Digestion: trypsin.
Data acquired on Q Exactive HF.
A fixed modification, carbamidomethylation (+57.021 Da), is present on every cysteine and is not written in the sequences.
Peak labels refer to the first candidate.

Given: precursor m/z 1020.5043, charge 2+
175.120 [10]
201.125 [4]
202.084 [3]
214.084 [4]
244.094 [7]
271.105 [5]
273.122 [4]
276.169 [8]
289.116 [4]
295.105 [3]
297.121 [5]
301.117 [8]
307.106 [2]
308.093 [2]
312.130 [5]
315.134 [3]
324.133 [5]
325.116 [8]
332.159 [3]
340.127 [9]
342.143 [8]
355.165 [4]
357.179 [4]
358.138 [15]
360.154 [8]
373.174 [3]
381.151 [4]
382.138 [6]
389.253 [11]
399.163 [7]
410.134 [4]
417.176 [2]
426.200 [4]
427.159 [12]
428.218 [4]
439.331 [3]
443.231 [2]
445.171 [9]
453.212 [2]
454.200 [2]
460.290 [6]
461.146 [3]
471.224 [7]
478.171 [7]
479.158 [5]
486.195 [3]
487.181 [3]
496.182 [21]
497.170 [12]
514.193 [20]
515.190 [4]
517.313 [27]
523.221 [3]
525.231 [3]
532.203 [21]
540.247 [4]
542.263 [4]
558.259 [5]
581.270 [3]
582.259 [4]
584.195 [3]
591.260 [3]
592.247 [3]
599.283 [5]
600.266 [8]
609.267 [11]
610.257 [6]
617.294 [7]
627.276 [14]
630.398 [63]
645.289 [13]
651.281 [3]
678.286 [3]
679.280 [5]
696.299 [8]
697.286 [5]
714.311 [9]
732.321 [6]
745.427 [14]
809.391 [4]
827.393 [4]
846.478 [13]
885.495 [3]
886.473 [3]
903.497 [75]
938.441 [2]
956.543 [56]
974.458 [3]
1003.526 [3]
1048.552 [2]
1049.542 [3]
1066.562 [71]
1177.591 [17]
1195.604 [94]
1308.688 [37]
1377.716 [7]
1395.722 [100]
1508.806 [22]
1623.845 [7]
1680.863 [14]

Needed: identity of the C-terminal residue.
Arginine, symbol R.

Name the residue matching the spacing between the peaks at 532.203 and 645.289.
Gap of 113.086 observed, consistent with residue mass 113.084 for leucine or isoleucine (L/I).

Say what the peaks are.
175.120 y1
276.169 y2
389.253 y3
460.290 y4
517.313 y5
630.398 y6
745.427 y7
846.478 y8
903.497 y9
1066.562 y10
1195.604 y11
1308.688 y12
1395.722 y13
1508.806 y14
1623.845 y15
1680.863 y16
289.116 b4
360.154 b5
417.176 b6
532.203 b7
645.289 b8
732.321 b9
974.458 b11
886.473 y9-17
1048.552 y10-18
1049.542 y10-17
1177.591 y11-18
1377.716 y13-18
214.084 b3-18
271.105 b4-18
342.143 b5-18
399.163 b6-18
514.193 b7-18
627.276 b8-18
714.311 b9-18
827.393 b10-18
332.159 a5
617.294 a8
201.125 internal IS
202.084 internal SGG
244.094 internal AGD
273.122 internal SGGA
301.117 internal GAGD
357.179 internal AGDI
373.174 internal GDIS

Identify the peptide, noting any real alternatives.
SSGGAGDISIEYGTDLGALTR
Estimated confidence: 99%

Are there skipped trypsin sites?
No missed sites.

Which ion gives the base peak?
The peak at m/z 1395.722 is the ion y13, which here means the last 13 residues (SIEYGTDLGALTR), charge 1+.